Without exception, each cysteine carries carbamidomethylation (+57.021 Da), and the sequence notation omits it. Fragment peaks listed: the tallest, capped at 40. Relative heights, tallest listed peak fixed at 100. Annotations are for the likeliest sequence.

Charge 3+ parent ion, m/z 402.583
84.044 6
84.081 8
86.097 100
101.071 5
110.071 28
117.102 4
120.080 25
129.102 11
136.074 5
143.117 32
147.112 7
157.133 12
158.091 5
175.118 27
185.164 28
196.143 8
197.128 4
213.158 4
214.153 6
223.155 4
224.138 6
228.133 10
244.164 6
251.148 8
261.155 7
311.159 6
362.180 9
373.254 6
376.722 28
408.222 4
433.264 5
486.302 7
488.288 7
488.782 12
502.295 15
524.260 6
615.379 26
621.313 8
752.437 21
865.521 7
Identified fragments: {"175.118": "y1 +R", "373.254": "y3 +VV", "502.295": "y4 +E", "615.379": "y5 +L", "752.437": "y6 +H", "376.722": "y6 2+", "865.521": "y7 +L", "433.264": "y7 2+", "213.158": "b2 +LV", "158.091": "y1-NH3", "488.288": "y8-H2O 2+", "488.782": "y8-NH3 2+", "185.164": "a2", "223.155": "internal LH-CO", "228.133": "internal VQ", "251.148": "internal LH", "84.044": "immonium E-H2O", "86.097": "immonium L/I", "101.071": "immonium Q", "110.071": "immonium H"}
Candidates, best first:
  LVQLHLEVVR: high
Formula: C55H96N16O14; Theoretical neutral mass: 1204.7292 Da; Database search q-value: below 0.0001; Source protein: Nuclear pore protein (PHATRDRAFT_47393, B7G383); Residues: 201-210; Protein's organism: Phaeodactylum tricornutum; Stretches of unproven order: L1-V2

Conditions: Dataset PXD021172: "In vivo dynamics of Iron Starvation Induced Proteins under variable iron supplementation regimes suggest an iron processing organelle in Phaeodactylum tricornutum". The material is from Phaeodactylum tricornutum. Protein digestion was performed with trypsin. Instrument | Q Exactive Plus.